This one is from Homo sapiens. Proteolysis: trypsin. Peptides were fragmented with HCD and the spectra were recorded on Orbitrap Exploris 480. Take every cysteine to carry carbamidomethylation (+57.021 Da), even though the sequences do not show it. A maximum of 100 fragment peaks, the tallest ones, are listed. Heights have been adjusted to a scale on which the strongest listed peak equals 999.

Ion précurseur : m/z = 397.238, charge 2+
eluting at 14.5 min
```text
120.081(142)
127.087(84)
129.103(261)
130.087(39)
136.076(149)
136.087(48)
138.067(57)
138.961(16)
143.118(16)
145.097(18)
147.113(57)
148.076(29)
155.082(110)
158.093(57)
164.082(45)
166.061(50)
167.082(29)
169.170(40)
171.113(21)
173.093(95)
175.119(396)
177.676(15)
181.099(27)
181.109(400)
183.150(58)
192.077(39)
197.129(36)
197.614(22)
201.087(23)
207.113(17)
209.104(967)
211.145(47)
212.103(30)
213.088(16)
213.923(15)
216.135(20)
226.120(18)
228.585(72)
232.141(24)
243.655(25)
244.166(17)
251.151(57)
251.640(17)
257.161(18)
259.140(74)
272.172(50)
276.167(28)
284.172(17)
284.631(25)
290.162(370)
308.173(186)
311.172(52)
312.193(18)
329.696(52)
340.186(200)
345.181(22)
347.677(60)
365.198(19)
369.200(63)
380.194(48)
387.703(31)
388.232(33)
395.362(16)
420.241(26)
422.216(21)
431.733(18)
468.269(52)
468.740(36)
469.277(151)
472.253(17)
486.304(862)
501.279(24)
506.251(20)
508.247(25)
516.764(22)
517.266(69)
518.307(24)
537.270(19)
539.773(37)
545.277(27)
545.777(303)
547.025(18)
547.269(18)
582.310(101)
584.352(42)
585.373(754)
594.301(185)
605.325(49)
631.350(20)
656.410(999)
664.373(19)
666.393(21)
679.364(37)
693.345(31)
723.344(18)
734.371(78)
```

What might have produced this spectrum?
HAVPITR [99%]

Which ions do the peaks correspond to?
143.118 -> internal AV-CO; 158.093 -> y1-NH3; 171.113 -> internal AV; 175.119 -> y1; 181.109 -> a2; 197.129 -> internal VP; 209.104 -> b2; 243.655 -> y4++; 259.140 -> y2-NH3; 276.167 -> y2; 290.162 -> b3-H2O; 308.173 -> b3; 312.193 -> internal PIT; 388.232 -> parent-H2O++; 469.277 -> y4-NH3; 486.304 -> y4; 518.307 -> b5; 585.373 -> y5; 656.410 -> y6
Probably co-isolated: LPNVHGR (2+), giving 211.145 -> b2; 232.141 -> y2; 369.200 -> y3; 468.269 -> y4; 582.310 -> y5; 679.364 -> y6